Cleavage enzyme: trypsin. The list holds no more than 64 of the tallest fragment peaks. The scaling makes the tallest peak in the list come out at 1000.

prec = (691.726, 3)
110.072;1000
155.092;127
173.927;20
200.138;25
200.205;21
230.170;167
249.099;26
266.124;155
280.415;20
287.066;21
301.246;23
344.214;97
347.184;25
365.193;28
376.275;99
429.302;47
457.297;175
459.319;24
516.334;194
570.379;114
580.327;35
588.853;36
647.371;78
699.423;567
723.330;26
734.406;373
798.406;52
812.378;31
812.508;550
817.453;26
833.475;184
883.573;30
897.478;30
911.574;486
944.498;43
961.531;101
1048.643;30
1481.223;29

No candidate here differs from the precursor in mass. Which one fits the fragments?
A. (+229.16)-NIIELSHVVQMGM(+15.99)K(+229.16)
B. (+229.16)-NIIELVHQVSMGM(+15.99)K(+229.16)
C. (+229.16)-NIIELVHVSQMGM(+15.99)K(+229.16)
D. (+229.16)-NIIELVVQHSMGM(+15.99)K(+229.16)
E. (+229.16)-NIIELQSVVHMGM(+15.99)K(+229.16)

The answer is B. Matching b and y ions: 7 for A, 12 for B, 9 for C, 9 for D and 7 for E.

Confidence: strong, 90%
Alternatives: (+229.16)-NIIELVHQVSM(+15.99)GMK(+229.16) [very weak, 10%]
Fragment assignments (first sequence): 376.275 is y1, 580.327 is y3, 798.406 is y5, 897.478 is y6, 344.214 is b1, 457.297 is b2, 570.379 is b3, 699.423 is b4, 812.508 is b5, 911.574 is b6, 1048.643 is b7, 588.853 is b8^2, 516.334 is y3-CH4SO, 647.371 is y4-CH4SO, 734.406 is y5-CH4SO, 833.475 is y6-CH4SO, 961.531 is y7-CH4SO, 429.302 is a2, 266.124 is internal HQ, 365.193 is internal VHQ, 110.072 is imm H, 230.170 is tag ion